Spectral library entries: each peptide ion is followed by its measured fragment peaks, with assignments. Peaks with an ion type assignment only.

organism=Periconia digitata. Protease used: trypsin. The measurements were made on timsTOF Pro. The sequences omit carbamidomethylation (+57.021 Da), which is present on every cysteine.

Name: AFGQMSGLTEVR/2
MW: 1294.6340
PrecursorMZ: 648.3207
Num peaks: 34
219.109 3 b2
274.184 3 y2
276.127 1 b3
317.123 1 internal-GQM
333.151 4 internal-FGQ
403.226 3 y3
404.192 10 b4
464.190 2 internal-FGQM
504.272 20 y4
510.754 2 y9 2+
518.202 2 b5-NH3
530.263 2 y10-H2O 2+
535.228 8 b5
539.266 4 y10 2+
605.243 2 b6-NH3
617.355 7 y5
622.266 4 b6
661.275 1 b7-H2O
662.263 1 b7-NH3
674.377 45 y6
743.395 3 y7-H2O
761.410 100 y7
775.345 1 b8-NH3
792.368 3 b8
874.443 4 y8-H2O
892.451 82 y8
1002.499 7 y9-H2O
1003.484 2 y9-NH3
1020.507 10 y9
1059.516 1 y10-H2O
1060.504 19 y10-NH3
1077.528 55 y10
1224.601 11 y11
1295.632 31 prec
Conf.: high

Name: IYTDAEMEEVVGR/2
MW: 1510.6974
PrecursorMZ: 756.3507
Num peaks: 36
232.137 2 y2
249.157 9 a2
277.152 9 b2
288.118 1 internal-TDA
331.205 5 y3
378.199 3 b3
380.142 3 internal-YTD
401.201 2 y7-H2O 2+
430.274 6 y4
451.176 3 internal-YTDA
475.207 3 b4-H2O
493.223 6 b4
536.270 6 a5
559.315 12 y5
564.255 10 b5
665.308 3 a6
675.294 5 b6-H2O
688.357 29 y6
693.304 17 b6
806.330 4 b7-H2O
819.397 53 y7
824.345 9 b7
930.428 2 y8-H2O
935.371 1 b8-H2O
948.440 34 y8
953.398 3 b8
1019.476 27 y9
1082.430 3 b9
1134.506 27 y10
1181.507 5 b10
1217.541 9 y11-H2O
1235.552 76 y11
1280.580 2 b11
1380.606 11 y12-H2O
1398.624 24 y12
1511.694 100 prec
Conf.: high